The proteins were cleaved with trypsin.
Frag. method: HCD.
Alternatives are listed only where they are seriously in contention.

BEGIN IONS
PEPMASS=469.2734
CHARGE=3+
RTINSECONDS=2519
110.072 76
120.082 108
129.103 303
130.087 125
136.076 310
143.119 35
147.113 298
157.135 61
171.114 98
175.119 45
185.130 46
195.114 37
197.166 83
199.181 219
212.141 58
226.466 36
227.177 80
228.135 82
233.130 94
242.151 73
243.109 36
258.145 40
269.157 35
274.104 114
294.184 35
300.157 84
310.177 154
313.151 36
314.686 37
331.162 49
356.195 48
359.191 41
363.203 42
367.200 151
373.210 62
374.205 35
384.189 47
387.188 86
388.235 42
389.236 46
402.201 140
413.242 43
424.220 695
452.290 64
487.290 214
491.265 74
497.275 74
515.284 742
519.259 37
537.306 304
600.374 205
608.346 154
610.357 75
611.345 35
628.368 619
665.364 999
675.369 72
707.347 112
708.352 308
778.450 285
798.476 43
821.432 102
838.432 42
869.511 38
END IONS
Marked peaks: y1 +K = 147.11, y2 +Y = 310.18, y3 +G = 367.20, y4 +G = 424.22, y5 +I = 537.31, y5++ = 269.16, y6 +A = 608.35, y7 +G = 665.36, y8 +L = 778.45, b3 +KSD = 331.16, b4 +A = 402.20, b5 +I = 515.28, b5++ = 258.15, b6 +L = 628.37, b6++ = 314.69, b8 +LG = 798.48, b9 +A = 869.51, y1-H2O = 129.10, y1-NH3 = 130.09, b3-H2O = 313.15, b4-H2O = 384.19, b5-H2O = 497.28, b6-H2O = 610.36, b6-NH3 = 611.35, a4 = 374.21, a5 = 487.29, a6 = 600.37, internal LG-CO = 143.12, internal AI-CO = 157.14, internal LG = 171.11, internal AI = 185.13, internal IL-CO = 199.18, internal IL = 227.18, internal IGG = 228.14, internal LGA = 242.15, internal SDA = 274.10, internal DAI = 300.16, internal SDAI = 387.19, internal DAIL = 413.24, imm(Y) = 136.08
Proposed sequence: KSDAILLGAIGGYK
Certainty: 99%
Modifications: none
Mass error: +0.5 ppm
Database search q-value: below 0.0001
Measured neutral mass: 1404.798 Da
Order taken from the database: K1-D3